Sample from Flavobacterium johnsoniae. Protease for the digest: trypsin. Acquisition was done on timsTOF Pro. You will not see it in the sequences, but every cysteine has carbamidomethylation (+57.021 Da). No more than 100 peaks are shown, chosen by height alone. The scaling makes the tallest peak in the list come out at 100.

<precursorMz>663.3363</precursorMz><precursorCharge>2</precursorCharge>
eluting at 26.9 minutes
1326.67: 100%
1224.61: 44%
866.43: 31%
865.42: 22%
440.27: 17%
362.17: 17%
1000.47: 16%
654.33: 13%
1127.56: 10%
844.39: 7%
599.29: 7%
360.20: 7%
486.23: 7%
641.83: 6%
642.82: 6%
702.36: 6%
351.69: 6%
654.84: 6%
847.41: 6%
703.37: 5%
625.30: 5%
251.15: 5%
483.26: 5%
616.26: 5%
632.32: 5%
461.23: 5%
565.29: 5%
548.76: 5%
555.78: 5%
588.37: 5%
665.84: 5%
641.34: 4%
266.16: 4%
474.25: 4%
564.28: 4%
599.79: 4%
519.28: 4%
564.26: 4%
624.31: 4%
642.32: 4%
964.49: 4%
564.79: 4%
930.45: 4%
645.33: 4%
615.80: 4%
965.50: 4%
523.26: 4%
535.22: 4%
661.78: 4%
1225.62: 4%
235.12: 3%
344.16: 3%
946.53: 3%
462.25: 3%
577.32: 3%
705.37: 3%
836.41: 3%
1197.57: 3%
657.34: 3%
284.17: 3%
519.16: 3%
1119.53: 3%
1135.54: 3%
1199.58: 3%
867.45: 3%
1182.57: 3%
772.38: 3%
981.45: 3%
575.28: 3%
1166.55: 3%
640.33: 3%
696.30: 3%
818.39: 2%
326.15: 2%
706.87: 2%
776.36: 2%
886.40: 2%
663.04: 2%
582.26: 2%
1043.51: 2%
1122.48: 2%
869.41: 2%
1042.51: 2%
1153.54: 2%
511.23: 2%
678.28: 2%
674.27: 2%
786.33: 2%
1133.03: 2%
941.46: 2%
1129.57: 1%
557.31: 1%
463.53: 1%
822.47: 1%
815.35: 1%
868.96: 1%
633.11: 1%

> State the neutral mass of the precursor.
1324.658 Da, i.e. (m/z − 1.00728) × 2.

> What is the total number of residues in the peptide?
10 amino acid residues.

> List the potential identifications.
TPYVYFDRHK
Confidence: high

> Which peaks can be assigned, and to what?
1224.61 is y9; 865.42 is y6; 440.27 is y3; 362.17 is b3; 654.33 is precursor-H2O++; 1127.56 is y8; 702.36 is y5; 351.69 is y5++; 847.41 is y6-H2O; 703.37 is y5 iso1; 461.23 is b4; 555.78 is y8-NH3++; 266.16 is y2-H2O; 474.25 is y7-NH3++; 564.28 is y8++; 624.31 is b5; 964.49 is y7; 965.50 is y7 iso1; 1225.62 is y9 iso1; 344.16 is b3-H2O; 284.17 is y2; 886.40 is b7; 582.26 is int(YFDR); 1043.51 is b8 iso1; 1042.51 is b8

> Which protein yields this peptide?
Uncharacterized protein (SAMN05444388_11023, A0A1M5SJM9), residues 100 to 109.

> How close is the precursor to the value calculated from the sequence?
The calculated value is m/z 663.3355, and the resulting error is +1.2 ppm.

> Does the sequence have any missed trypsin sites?
The chain stayed uncut after R8, which makes 1.

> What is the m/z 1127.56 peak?
The m/z 1127.56 peak is y8, meaning the last 8 residues (YVYFDRHK), charge 1+.